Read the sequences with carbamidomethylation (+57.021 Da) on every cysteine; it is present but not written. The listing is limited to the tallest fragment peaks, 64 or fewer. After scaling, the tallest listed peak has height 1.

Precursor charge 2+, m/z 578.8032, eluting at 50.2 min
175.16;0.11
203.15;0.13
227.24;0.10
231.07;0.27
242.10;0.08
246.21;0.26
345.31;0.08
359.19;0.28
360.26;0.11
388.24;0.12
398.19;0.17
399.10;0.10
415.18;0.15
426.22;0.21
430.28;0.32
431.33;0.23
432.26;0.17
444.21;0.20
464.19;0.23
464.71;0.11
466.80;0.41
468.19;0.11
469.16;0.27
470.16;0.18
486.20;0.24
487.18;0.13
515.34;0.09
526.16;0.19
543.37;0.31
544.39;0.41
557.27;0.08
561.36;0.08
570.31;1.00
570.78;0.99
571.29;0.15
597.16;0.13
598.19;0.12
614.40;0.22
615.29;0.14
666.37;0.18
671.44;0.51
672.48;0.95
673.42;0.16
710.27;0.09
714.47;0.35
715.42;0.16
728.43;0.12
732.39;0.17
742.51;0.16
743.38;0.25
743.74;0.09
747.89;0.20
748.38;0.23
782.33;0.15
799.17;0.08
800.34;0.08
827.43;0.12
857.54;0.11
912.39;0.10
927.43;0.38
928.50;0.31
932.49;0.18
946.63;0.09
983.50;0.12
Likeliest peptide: AGDGNAGALALAR (99%)
Mods: none
Calculated mass: 1155.5996 Da
Share of listed intensity explained: 31%
Backbone bonds with an ion: 8 of 12
Organism: Prymnesium parvum
Precursor neutral mass: 1155.592 Da
Residues the ladder does not order: A1-N5
Ion assignments:
175.16;0.11 "y1"
203.15;0.13 "n/a"
227.24;0.10 "n/a"
231.07;0.27 "n/a"
242.10;0.08 "n/a"
246.21;0.26 "y2"
345.31;0.08 "n/a"
359.19;0.28 "y3"
360.26;0.11 "n/a"
388.24;0.12 "n/a"
398.19;0.17 "b5-NH3"
399.10;0.10 "n/a"
415.18;0.15 "b5"
426.22;0.21 "n/a"
430.28;0.32 "y4"
431.33;0.23 "n/a"
432.26;0.17 "n/a"
444.21;0.20 "n/a"
464.19;0.23 "n/a"
464.71;0.11 "n/a"
466.80;0.41 "n/a"
468.19;0.11 "b6-H2O"
469.16;0.27 "b6-NH3"
470.16;0.18 "n/a"
486.20;0.24 "b6"
487.18;0.13 "n/a"
515.34;0.09 "n/a"
526.16;0.19 "b7-NH3"
543.37;0.31 "y5"
544.39;0.41 "n/a"
557.27;0.08 "n/a"
561.36;0.08 "n/a"
570.31;1.00 "n/a"
570.78;0.99 "parent-NH3++"
571.29;0.15 "n/a"
597.16;0.13 "n/a"
598.19;0.12 "n/a"
614.40;0.22 "y6"
615.29;0.14 "n/a"
666.37;0.18 "n/a"
671.44;0.51 "y7"
672.48;0.95 "n/a"
673.42;0.16 "n/a"
710.27;0.09 "b9-NH3"
714.47;0.35 "n/a"
715.42;0.16 "n/a"
728.43;0.12 "n/a"
732.39;0.17 "n/a"
742.51;0.16 "y8"
743.38;0.25 "n/a"
743.74;0.09 "n/a"
747.89;0.20 "n/a"
748.38;0.23 "n/a"
782.33;0.15 "n/a"
799.17;0.08 "n/a"
800.34;0.08 "n/a"
827.43;0.12 "n/a"
857.54;0.11 "n/a"
912.39;0.10 "n/a"
927.43;0.38 "n/a"
928.50;0.31 "n/a"
932.49;0.18 "n/a"
946.63;0.09 "n/a"
983.50;0.12 "n/a"

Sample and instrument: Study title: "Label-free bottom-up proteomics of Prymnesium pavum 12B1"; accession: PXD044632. Taxonomy: Prymnesium parvum. Sample conditions: strain: 12B1; material: lyophilized cell pellet; extract: tryptic peptides (urea/SDS lysate). Cleavage enzyme: trypsin. Mass spectrometer: Orbitrap Fusion. Fragmentation method: CID. Fragment m/z values are accurate only to about 0.5.